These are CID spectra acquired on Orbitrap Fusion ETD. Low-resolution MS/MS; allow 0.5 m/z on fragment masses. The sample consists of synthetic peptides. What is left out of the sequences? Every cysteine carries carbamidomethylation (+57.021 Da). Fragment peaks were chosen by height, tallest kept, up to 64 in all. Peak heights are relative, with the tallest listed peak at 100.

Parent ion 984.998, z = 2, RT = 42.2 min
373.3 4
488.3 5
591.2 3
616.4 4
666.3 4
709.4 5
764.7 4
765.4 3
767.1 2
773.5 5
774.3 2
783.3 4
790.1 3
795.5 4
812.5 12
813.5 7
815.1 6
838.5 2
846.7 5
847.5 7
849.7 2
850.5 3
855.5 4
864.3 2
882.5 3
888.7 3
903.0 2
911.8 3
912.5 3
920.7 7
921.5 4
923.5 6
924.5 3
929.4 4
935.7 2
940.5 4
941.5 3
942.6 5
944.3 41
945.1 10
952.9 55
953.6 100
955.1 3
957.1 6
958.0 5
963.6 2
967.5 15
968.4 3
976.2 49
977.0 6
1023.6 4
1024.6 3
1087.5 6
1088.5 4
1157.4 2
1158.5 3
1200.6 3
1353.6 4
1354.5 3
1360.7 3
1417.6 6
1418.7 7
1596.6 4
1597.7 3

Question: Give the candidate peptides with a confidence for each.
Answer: EFFQGCIM[+15.9949]QPVKDLLK
Estimated confidence: secure

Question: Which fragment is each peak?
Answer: 373.3 y3; 488.3 y4; 591.2 b5-H2O; 616.4 y5; 709.4 y12^2+; 773.5 y13^2+; 795.5 y7-NH3; 812.5 y7; 813.5 y7 isotope; 864.3 b7-H2O; 882.5 b7; 923.5 y8-NH3; 924.5 y8-NH3 isotope; 940.5 y8; 941.5 y8 isotope; 976.2 precursor-H2O^2+; 1087.5 y9; 1088.5 y9 isotope; 1157.4 b9; 1200.6 y10; 1353.6 b11; 1354.5 b11 isotope; 1360.7 y11; 1417.6 y12; 1596.6 b13; 1597.7 b13 isotope